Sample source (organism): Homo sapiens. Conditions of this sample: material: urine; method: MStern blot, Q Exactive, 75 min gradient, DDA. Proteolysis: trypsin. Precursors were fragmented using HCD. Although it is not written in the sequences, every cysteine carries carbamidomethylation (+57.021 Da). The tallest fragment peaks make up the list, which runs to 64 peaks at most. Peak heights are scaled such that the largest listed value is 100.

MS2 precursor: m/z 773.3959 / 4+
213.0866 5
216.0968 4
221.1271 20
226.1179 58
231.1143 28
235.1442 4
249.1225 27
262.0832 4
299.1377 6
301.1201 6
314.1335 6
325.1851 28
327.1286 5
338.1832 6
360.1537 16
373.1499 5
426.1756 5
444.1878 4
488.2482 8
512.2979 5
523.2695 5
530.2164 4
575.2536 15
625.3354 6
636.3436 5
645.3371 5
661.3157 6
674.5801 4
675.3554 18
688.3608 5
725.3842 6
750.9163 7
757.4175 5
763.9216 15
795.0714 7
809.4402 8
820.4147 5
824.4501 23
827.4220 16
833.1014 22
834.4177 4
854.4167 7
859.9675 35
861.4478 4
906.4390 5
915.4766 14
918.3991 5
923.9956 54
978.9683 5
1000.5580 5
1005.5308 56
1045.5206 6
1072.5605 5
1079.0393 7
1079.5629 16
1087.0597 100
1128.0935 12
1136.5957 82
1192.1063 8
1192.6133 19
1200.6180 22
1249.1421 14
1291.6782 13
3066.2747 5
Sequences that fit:
  FTETNPQVYYQASLRPYGVTVYHSLR at M+1 (fairly confident)
Chemical formula: C142H209N37O41
Matched intensity: 72%
Backbone bonds with an ion: 12 of 25
Source protein: Low-density lipoprotein receptor-related protein 2 (LRP2, P98164)
Residues: 630-655
Organism: Homo sapiens
Neutral mass: 3089.554 Da (M+1 peak)
Order not fixed by the main ion series: F1-T2, E3-N5, S13-R15, P16-V21, H23-R26
Peaks accounted for: 512.2979 (y4); 675.3554 (y5); 338.1832 (y5++); 1291.6782 (y11); 824.4501 (y14++); 859.9675 (y15++); 923.9956 (y16++); 1005.5308 (y17++); 1087.0597 (y18++); 1136.5957 (y19++); 1200.6180 (y20++); 1249.1421 (y21++); 833.1014 (y21+++); 249.1225 (b2); 915.4766 (y16-NH3++); 1192.1063 (y20-NH3++); 231.1143 (b2-H2O); 360.1537 (b3-H2O); 221.1271 (a2); 216.0968 (internal TN); 226.1179 (internal PQ); 325.1851 (internal PQV); 488.2482 (internal PQVY); 1192.6133 (y20-NH3++ isotope)